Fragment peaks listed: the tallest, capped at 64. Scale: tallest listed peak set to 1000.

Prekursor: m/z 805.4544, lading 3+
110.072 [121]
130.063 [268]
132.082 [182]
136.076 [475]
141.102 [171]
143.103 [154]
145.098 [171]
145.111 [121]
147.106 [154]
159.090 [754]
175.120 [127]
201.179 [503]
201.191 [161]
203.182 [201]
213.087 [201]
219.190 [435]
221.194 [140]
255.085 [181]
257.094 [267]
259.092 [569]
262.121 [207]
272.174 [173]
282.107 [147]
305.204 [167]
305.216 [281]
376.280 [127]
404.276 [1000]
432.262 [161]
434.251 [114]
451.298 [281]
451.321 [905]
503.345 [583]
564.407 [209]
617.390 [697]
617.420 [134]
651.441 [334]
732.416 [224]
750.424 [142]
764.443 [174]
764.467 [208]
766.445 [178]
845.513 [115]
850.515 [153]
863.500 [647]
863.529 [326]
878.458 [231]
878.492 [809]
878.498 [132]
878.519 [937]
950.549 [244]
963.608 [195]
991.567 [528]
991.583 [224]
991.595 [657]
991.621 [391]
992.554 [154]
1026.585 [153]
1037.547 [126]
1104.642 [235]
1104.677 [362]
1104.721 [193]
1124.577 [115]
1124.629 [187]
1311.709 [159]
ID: [iTRAQ8plex]-VVNFNIIWSSSPDSLK[iTRAQ8plex]
Certainty: 0.99
Chemical formula: C97[13C]14H176N26[15N]2O31
Calculated monoisotopic mass: 2413.3467 Da
Precursor mass error: -2.2 ppm
Share of listed intensity explained: 38%
Bond coverage: 13 of 15
Measured neutral mass: 2413.341 Da
Order not shown by the fragments: P12-D13
Ions assigned: 159.090 (immonium W), 305.216 (cleaved tag), 376.280 (a1), 404.276 (b1), 432.262 (y5++), 451.321 (y1), 503.345 (b2), 564.407 (y2), 617.390 (b3), 651.441 (y3), 764.467 (b4), 845.513 (y5-H2O), 850.515 (a5), 863.500 (y5), 878.498 (b5), 950.549 (y6), 991.583 (b6), 1104.677 (b7), 1124.629 (y8)

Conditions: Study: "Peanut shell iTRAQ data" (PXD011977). The sample analysed here came from Arachis hypogaea. Recorded for this sample: run type: fraction series; material: shell; extract: high-pH reversed-phase peptide fraction; itraq channels: mixed treatment conditions. Digested with trypsin. Mass spectrometer used: TripleTOF 5600.